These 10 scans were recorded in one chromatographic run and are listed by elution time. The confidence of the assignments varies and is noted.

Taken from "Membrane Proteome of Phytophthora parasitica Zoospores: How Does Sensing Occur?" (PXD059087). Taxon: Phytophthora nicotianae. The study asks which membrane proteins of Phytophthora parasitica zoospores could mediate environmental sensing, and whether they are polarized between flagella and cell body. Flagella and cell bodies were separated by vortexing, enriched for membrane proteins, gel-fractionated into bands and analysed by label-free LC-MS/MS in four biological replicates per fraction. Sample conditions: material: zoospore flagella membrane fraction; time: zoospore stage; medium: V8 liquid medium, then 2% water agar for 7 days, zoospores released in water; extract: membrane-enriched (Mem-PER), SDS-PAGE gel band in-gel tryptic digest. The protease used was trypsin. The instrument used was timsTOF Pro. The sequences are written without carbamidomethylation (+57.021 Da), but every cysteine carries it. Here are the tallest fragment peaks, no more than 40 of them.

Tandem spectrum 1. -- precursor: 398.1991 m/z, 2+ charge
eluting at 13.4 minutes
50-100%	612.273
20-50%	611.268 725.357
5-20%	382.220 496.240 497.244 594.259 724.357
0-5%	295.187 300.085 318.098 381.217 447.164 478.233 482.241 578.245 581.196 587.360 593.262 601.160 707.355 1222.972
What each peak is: none made
Peptide matches: none found

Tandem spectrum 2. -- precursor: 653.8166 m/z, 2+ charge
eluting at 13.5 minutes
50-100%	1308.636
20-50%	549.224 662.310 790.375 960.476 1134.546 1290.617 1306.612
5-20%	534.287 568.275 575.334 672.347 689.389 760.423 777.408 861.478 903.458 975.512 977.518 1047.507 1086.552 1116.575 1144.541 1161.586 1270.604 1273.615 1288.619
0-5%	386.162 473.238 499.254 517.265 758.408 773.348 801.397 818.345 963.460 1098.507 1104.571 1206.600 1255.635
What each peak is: none made
Peptide matches: none found

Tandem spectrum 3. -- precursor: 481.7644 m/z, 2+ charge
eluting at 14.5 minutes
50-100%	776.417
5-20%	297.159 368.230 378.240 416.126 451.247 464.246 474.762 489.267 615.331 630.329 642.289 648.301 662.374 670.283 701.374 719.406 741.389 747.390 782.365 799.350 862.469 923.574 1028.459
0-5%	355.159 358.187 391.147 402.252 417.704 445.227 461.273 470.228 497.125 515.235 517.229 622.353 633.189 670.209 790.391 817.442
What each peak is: none made
Peptide matches: unknown

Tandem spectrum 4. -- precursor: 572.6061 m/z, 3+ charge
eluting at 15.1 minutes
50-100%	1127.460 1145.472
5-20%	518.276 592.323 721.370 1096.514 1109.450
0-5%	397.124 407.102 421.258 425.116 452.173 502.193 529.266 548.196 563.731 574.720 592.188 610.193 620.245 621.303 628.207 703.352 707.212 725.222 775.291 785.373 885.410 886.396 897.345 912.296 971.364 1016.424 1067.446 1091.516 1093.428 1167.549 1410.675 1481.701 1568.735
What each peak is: none made
Peptide matches: none found

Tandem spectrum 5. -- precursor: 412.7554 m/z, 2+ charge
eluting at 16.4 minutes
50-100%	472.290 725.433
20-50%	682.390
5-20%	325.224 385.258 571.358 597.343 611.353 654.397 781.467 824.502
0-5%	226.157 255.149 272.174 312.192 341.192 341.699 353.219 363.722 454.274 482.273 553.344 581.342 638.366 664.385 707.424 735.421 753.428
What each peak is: y2 272.174, y3 385.258, y4 472.290, b3 353.219, b5 553.344, y2-NH3 255.149, y4-H2O 454.274, a3 325.224, prec 824.502
Peptide matches:
1) [-17.0265]-QIKSIPR: tentative

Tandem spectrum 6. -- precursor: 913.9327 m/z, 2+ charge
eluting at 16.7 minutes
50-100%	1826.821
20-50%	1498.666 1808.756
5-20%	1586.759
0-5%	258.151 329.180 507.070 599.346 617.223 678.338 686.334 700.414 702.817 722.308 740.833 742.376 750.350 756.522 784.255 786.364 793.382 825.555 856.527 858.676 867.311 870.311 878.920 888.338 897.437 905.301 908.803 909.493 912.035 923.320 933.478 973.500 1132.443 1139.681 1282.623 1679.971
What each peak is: none made
Peptide matches: no confident match

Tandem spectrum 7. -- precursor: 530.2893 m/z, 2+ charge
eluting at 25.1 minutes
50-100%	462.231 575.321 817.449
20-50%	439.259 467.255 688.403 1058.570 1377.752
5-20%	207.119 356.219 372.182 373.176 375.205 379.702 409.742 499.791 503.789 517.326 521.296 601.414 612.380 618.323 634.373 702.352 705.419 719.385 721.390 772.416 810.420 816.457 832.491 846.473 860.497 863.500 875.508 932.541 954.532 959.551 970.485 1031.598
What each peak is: y3 375.205, y4 462.231, y5 575.321, y6 688.403, y7 817.449, b3 372.182, b4-H2O 467.255, prec-H2O²⁺ 521.296, internal LEI 356.219
Peptide matches:
1) ELEILSAER: fairly confident
Bonds covered: 5 of 8

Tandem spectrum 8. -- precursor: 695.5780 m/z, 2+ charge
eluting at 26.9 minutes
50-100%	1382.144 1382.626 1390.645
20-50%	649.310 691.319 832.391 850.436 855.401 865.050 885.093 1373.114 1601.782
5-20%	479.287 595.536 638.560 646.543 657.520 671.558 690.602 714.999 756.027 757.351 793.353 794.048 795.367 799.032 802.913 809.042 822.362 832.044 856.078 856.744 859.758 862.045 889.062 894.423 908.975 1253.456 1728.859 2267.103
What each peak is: none made
Peptide matches: unknown

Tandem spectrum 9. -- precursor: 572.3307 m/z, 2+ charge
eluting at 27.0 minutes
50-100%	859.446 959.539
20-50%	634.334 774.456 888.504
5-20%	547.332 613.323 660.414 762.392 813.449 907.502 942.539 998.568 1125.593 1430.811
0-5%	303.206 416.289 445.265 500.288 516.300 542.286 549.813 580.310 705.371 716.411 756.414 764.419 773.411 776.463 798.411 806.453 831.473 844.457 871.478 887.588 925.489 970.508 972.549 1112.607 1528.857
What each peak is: y3 303.206, y4 416.289, y5 547.332, y6 660.414, y7 774.456, y8 888.504, y9 959.539, y8-NH3 871.478, b6-NH3 580.310
Peptide matches:
1) ALANNIMIGVK: confident
Bonds covered: 7 of 10
Likely also present: GIIPGAPQSFR, charge 2, m/z 571.82; its peaks: y5 634.334, y6 705.371, y7 762.392, y8 859.446

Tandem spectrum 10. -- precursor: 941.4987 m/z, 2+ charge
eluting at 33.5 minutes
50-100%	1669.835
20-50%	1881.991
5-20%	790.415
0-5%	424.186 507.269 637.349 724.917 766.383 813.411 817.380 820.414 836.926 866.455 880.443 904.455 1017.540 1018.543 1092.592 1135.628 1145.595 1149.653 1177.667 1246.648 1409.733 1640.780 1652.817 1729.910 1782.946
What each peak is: none made
Peptide matches: unassigned